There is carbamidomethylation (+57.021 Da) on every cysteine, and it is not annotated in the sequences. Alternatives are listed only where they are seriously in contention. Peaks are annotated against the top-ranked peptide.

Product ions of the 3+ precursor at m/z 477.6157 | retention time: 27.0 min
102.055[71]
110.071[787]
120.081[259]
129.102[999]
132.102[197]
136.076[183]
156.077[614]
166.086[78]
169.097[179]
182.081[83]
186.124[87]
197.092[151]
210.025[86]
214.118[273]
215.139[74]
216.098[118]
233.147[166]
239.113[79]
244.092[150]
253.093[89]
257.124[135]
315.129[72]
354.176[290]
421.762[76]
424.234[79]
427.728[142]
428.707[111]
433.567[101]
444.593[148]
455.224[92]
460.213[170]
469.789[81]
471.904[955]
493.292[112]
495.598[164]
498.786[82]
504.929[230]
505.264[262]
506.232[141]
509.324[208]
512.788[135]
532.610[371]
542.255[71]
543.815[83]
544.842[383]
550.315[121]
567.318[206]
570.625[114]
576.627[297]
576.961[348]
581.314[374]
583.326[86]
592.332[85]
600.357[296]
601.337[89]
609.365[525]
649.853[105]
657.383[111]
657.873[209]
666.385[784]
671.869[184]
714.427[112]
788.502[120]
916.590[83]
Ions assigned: [(102.055, "imm. E"), (132.102, "y1"), (186.124, "a2"), (197.092, "b2-NH3"), (214.118, "b2"), (215.139, "y2-H2O"), (233.147, "y2"), (315.129, "internal-NEA"), (444.593, "y12+++"), (509.324, "y9++"), (544.842, "y10++"), (600.357, "y11-H2O++"), (609.365, "y11++"), (657.383, "y12-H2O++"), (657.873, "y12-NH3++"), (666.385, "y12++"), (788.502, "y7"), (916.590, "y8")]
Assignment: VNEATKARISKTL [0.99]
Elemental formula: C61H111N19O20 | Mass error: -0.0 ppm | Share of listed intensity explained: 29% | Backbone bonds with an ion: 8 of 12 | Source protein: U4/U6 small nuclear ribonucleoprotein Prp31 (PRPF31, Q8WWY3) | Protein positions: 412-424 | Taxon: Homo sapiens | Observed mass: 1429.825 Da | Specificity: one end was not made by the enzyme

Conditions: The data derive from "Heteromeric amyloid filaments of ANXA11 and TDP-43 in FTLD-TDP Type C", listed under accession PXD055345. Sample from Homo sapiens. Sarkosyl-insoluble filaments were extracted from cortex of individuals with FTLD-TDP Type C and analysed by chymotryptic peptide mass spectrometry. The aim was to identify the proteins that make up the filaments, including ANXA11 together with TDP-43. Runs are STAGE-tip peptide fractions from two individuals. Sample conditions: material: prefrontal cortex, sarkosyl-insoluble filament extract; clinical group: FTLD-TDP type C; extract: sarkosyl-insoluble, chymotrypsin digest; fraction: 4. Peptides were produced with chymotrypsin as the protease. Instrument and fragmentation method: Q Exactive Plus, HCD.